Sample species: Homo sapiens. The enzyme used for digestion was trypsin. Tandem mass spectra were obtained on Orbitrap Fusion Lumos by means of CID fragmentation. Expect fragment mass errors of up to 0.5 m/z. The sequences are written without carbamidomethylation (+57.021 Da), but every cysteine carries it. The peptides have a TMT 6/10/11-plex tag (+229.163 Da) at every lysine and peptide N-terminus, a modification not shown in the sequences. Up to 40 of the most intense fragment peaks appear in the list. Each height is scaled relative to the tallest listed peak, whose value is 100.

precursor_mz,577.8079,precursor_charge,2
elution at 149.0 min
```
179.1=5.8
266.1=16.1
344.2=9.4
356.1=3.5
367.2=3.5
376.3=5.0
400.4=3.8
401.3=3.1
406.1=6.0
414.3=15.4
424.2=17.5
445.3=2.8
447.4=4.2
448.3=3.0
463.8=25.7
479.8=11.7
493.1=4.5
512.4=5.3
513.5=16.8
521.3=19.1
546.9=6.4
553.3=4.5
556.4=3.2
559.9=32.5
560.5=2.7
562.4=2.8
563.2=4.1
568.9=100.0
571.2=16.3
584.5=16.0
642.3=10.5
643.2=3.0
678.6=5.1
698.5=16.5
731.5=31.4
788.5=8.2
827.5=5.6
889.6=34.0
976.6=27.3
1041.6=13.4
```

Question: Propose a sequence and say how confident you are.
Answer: GLLAFGTSC
Conf.: 0.99

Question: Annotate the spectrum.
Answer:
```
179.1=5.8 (y1)
266.1=16.1 (y2)
344.2=9.4 (?)
356.1=3.5 (?)
367.2=3.5 (y3)
376.3=5.0 (?)
400.4=3.8 (b2)
401.3=3.1 (?)
406.1=6.0 (?)
414.3=15.4 (?)
424.2=17.5 (y4)
445.3=2.8 (?)
447.4=4.2 (?)
448.3=3.0 (?)
463.8=25.7 (?)
479.8=11.7 (?)
493.1=4.5 (?)
512.4=5.3 (?)
513.5=16.8 (b3)
521.3=19.1 (?)
546.9=6.4 (?)
553.3=4.5 (y5-H2O)
556.4=3.2 (a4)
559.9=32.5 (?)
560.5=2.7 (?)
562.4=2.8 (?)
563.2=4.1 (?)
568.9=100.0 (prec-H2O++)
571.2=16.3 (y5)
584.5=16.0 (b4)
642.3=10.5 (y6)
643.2=3.0 (y6 isotope)
678.6=5.1 (?)
698.5=16.5 (?)
731.5=31.4 (b5)
788.5=8.2 (b6)
827.5=5.6 (?)
889.6=34.0 (b7)
976.6=27.3 (b8)
1041.6=13.4 (?)
```